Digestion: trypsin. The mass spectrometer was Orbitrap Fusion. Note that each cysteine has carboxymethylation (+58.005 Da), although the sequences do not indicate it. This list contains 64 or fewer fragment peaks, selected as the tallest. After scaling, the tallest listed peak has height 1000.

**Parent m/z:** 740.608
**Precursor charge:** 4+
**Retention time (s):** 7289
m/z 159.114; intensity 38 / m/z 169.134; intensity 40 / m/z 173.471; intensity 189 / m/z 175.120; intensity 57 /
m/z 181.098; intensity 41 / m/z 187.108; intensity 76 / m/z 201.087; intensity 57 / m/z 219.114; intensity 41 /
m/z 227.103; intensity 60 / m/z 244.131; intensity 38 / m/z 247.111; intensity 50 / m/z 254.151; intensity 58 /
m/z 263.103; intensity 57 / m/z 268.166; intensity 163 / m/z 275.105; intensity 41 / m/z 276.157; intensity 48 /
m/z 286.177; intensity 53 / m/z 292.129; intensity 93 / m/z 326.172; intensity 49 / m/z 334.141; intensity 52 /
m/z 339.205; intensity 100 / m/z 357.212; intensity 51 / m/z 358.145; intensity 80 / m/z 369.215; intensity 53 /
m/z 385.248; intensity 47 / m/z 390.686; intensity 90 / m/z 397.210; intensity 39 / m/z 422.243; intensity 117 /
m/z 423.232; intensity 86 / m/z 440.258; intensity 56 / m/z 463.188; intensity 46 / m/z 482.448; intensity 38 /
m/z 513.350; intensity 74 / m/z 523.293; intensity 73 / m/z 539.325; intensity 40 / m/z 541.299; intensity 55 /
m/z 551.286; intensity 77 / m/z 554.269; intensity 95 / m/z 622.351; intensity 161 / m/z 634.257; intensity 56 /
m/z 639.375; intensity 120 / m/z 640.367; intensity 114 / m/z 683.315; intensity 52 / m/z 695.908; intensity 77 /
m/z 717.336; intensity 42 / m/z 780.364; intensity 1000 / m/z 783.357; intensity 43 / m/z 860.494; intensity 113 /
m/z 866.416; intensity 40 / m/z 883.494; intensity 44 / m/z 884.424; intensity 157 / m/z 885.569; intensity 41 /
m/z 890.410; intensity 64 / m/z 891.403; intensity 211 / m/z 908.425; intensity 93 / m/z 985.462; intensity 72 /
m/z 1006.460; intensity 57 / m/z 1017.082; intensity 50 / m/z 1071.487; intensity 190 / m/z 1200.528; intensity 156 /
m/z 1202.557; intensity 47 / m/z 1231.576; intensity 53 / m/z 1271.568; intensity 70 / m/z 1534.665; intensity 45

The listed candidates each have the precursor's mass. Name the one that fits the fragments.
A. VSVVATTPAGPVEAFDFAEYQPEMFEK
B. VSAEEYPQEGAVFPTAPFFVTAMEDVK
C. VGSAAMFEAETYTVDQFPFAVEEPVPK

It is A, VSVVATTPAGPVEAFDFAEYQPEMFEK. Matched b and y ions stand at 14 for A, 1 for B and 1 for C.

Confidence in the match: confident, 99%
Annotated peaks:
y2: 276.157
y3: 423.232
y4: 554.269
y5: 683.315
y6: 780.364
y6++: 390.686
y7: 908.425
y8: 1071.487
y9: 1200.528
y10: 1271.568
b2: 187.108
b3: 286.177
b4: 385.248
b10: 883.494
y7-H2O: 890.410
y7-NH3: 891.403
b3-H2O: 268.166
b6-H2O: 539.325
b7-H2O: 640.367
a2: 159.114
int(EA): 201.087
int(AF): 219.114
int(PE): 227.103
int(GPV): 254.151
int(FD): 263.103
int(YQ): 292.129
int(PVE): 326.172
int(AFD): 334.141
int(PEM): 358.145
int(PVEA): 397.210
int(PAGPV): 422.243
int(EAFD): 463.188
int(PAGPVE): 551.286
int(PEMFE): 634.257